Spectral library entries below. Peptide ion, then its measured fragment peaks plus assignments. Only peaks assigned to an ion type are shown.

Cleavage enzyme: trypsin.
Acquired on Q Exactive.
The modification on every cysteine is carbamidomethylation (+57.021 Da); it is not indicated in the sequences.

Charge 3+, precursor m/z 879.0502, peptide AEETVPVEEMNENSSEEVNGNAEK
197.1288 | 235 (int. VP)
201.0872 | 698 (b2)
213.0872 | 309 (int. ET-H2O)
231.0977 | 98 (int. ET)
241.0818 | 80 (int. EE-H2O)
244.0930 | 104 (int. NE)
258.1450 | 168 (y2-H2O)
259.0928 | 190 (int. EE)
276.1556 | 181 (y2)
326.1712 | 384 (int. PVE)
330.1297 | 258 (b3)
347.1926 | 173 (y3)
413.1669 | 901 (b4-H2O)
431.1779 | 307 (b4)
455.2139 | 660 (int. PVEE)
461.2352 | 147 (y4)
502.2518 | 191 (a5)
512.2357 | 514 (b5-H2O)
518.2577 | 541 (y5)
530.2468 | 103 (b5)
586.2556 | 179 (int. PVEEM)
615.2751 | 225 (y6-NH3)
632.3002 | 999 (y6)
700.2986 | 169 (int. PVEEMN)
731.3698 | 591 (y7)
842.4039 | 115 (y8-H2O)
860.4115 | 629 (y8)
989.4556 | 417 (y9)
1076.4883 | 661 (y10)
1163.5186 | 592 (y11)
1260.5366 | 204 (y12-NH3)
1277.5615 | 758 (y12)
1388.5867 | 117 (y13-H2O)
1406.6060 | 280 (y13)
1503.6221 | 170 (y14-NH3)
1520.6475 | 449 (y14)
1651.6860 | 254 (y15)
1780.7267 | 152 (y16)
2087.8755 | 192 (y19-H2O)
Chance of being right: 99%

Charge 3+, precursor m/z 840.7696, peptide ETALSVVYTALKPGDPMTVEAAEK
187.1075 | 26 (int. SV)
203.1027 | 23 (a2)
213.0871 | 94 (b2-H2O)
231.0974 | 27 (b2)
242.1863 | 42 (int. LK)
258.1447 | 29 (y2-H2O)
270.1087 | 32 (int. PGD)
276.1556 | 28 (y2)
284.1240 | 131 (b3-H2O)
286.1761 | 52 (int. TAL)
302.1345 | 80 (b3)
318.1453 | 72 (int. YTA-H2O)
336.1555 | 38 (int. YTA)
397.2079 | 57 (b4-H2O)
418.2302 | 56 (y4)
435.2244 | 26 (int. VYTA)
449.2399 | 39 (int. SVVY)
484.2397 | 45 (b5-H2O)
547.2724 | 53 (y5)
583.3057 | 23 (b6-H2O)
646.3416 | 31 (y6)
747.3870 | 45 (y7)
975.4819 | 484 (y9)
1147.5305 | 47 (y11)
1226.5698 | 49 (y12-H2O)
1244.5845 | 999 (y12)
1372.6794 | 244 (y13)
1485.7600 | 74 (y14)
1657.8424 | 38 (y16)
1820.9058 | 124 (y17)
1919.9727 | 107 (y18)
2019.0439 | 37 (y19)
2106.0786 | 86 (y20)
2290.1958 | 28 (y22)
Chance of being right: 99%

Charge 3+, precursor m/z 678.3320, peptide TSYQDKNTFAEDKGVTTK
147.1129 | 220 (y1)
161.0920 | 413 (a2)
189.0870 | 296 (b2)
244.0928 | 65 (int. QD)
244.1302 | 133 (int. DK)
248.1609 | 121 (y2)
292.1301 | 224 (int. YQ)
334.1402 | 163 (b3-H2O)
349.2090 | 269 (y3)
407.1582 | 71 (int. YQD)
430.2323 | 45 (y8-H2O²⁺)
505.2976 | 516 (y5)
633.3928 | 500 (y6)
730.4132 | 62 (y7-H2O)
748.4225 | 389 (y7)
777.3964 | 239 (y14²⁺)
837.3750 | 154 (b7)
841.4304 | 168 (y15²⁺)
877.4610 | 544 (y8)
920.4066 | 84 (b8-H2O)
930.4877 | 74 (y9-H2O)
938.4235 | 430 (b8)
948.4988 | 999 (y9)
1095.5703 | 385 (y10)
1196.6121 | 122 (y11)
1310.6592 | 304 (y12)
1664.8275 | 227 (y15-NH3)
Chance of being right: 99%